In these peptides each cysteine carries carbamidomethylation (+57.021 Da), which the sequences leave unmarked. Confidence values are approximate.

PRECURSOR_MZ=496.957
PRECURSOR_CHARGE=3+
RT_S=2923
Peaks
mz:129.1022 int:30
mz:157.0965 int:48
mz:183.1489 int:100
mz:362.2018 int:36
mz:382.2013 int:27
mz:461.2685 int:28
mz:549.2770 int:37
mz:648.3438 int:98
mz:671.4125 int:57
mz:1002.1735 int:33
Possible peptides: {"TRYQVVAPIVSQK": "strong"}
Explained intensity: 58% | Bond coverage: 5 of 12 | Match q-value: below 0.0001 | Protein match: UvrABC system protein A (uvrA, A0AAJ5VDV8) | Measured neutral mass: 1487.849 Da | Order not shown by the fragments: T1-Q4, V6-A7, P8-I9, S11-K13
What each peak is:
- y1-H2O, 129.1022
- y3, 362.2018
- y4, 461.2685
- b4, 549.2770
- b5, 648.3438
- y6, 671.4125

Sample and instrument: Source species: Microbacterium sp. The protease used was trypsin. MS instrument: Q Exactive HF.